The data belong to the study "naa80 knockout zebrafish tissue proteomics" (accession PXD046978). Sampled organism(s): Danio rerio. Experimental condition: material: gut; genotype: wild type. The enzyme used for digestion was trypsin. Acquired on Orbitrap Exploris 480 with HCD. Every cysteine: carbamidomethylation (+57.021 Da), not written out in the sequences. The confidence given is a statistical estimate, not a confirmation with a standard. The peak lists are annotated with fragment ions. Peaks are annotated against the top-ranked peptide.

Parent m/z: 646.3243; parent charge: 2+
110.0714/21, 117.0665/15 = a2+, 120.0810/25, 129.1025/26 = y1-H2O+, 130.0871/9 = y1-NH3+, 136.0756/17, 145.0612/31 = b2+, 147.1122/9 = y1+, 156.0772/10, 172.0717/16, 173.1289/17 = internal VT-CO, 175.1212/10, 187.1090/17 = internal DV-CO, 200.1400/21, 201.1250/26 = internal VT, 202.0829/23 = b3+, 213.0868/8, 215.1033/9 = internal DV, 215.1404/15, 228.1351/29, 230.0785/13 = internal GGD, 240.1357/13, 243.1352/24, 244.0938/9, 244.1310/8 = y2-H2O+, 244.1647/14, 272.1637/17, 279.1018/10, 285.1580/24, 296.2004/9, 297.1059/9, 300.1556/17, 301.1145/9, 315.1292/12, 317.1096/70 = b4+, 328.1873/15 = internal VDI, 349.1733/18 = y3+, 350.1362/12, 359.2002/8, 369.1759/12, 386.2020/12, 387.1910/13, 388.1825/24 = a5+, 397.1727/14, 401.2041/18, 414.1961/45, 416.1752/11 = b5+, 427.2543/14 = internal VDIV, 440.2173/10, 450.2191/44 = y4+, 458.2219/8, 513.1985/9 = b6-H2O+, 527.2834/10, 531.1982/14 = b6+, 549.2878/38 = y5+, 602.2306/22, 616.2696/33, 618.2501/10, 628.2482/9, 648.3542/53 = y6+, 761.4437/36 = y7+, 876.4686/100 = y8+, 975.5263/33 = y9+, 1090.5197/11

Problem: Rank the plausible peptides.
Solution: SGGDVDIVVTSDK
Conf.: 99%

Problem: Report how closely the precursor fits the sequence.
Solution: The theoretical m/z is 646.3224, which gives an error of +2.9 ppm.

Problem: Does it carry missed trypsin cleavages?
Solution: Missed cleavages: none.

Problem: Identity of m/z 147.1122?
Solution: The signal at m/z 147.1122 corresponds to y1+, namely the last residue (K), charge 1+.